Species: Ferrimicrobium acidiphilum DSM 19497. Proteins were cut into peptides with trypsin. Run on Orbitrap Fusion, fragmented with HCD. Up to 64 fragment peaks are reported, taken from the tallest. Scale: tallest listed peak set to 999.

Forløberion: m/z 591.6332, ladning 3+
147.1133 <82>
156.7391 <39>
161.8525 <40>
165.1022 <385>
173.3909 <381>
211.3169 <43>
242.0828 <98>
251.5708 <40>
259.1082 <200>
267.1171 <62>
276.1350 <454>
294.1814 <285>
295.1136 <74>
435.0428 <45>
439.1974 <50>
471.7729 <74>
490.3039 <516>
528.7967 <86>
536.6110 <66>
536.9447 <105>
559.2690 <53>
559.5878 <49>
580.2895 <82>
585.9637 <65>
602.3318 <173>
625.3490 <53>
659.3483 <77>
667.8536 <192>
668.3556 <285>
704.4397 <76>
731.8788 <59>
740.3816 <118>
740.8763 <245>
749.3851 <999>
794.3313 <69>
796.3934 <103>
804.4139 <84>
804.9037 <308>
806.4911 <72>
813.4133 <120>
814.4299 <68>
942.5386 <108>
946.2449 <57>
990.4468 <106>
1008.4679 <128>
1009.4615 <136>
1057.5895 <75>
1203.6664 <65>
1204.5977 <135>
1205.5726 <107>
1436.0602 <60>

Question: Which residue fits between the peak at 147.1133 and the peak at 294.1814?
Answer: With a residue mass of 147.0684, phenylalanine (F) matches the gap of 147.0681.

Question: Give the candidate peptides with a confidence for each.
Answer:
* FQYMFNHTTIPVFK (confidence 99%)

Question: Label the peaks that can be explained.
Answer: y1 = 147.1133; y2 = 294.1814; y4 = 490.3039; y6 = 704.4397; y8 = 942.5386; y8^2+ = 471.7729; y9^2+ = 528.7967; y10 = 1203.6664; y10^2+ = 602.3318; y11^2+ = 667.8536; y12^2+ = 749.3851; y13^2+ = 813.4133; b2 = 276.1350; b3 = 439.1974; y12-H2O^2+ = 740.3816; y12-NH3^2+ = 740.8763; y13-H2O^2+ = 804.4139; y13-NH3^2+ = 804.9037; b2-NH3 = 259.1082; prec-NH3^3+ = 585.9637; int YM-CO = 267.1171; int YM = 295.1136; y11^2+ isotope = 668.3556

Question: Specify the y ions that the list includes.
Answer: y1, y2, y4, y6, y8, y9, y10, y11, y12 and y13.